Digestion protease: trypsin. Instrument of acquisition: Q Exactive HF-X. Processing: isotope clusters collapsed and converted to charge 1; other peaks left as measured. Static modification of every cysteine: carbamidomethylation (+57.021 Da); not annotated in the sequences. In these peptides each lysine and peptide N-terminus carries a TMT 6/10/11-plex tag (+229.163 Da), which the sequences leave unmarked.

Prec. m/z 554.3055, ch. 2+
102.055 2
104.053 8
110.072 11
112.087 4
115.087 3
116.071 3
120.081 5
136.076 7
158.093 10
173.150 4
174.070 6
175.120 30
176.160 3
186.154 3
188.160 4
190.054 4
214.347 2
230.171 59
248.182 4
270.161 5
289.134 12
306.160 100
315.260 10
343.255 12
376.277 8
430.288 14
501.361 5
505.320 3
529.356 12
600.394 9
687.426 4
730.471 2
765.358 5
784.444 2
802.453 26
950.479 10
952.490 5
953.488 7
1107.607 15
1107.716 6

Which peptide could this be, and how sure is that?
- LSVASDMR | 99%

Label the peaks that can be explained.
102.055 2 none
104.053 8 imm(M)
110.072 11 none
112.087 4 imm(R-NH3)
115.087 3 none
116.071 3 none
120.081 5 none
136.076 7 none
158.093 10 y1-NH3
173.150 4 none
174.070 6 none
175.120 30 y1
176.160 3 none
186.154 3 none
188.160 4 none
190.054 4 none
214.347 2 none
230.171 59 tag ion
248.182 4 none
270.161 5 none
289.134 12 y2-NH3
306.160 100 y2
315.260 10 a1
343.255 12 b1
376.277 8 none
430.288 14 b2
501.361 5 a3
505.320 3 none
529.356 12 b3
600.394 9 b4
687.426 4 b5
730.471 2 none
765.358 5 y7
784.444 2 b6-H2O
802.453 26 b6
950.479 10 none
952.490 5 none
953.488 7 none
1107.607 15 precursor
1107.716 6 none

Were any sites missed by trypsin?
Zero.

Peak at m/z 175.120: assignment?
You are looking at y1 at m/z 175.120, which corresponds to the last residue (R), charge 1+.

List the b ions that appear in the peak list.
b1, b2, b3, b4, b5 and b6.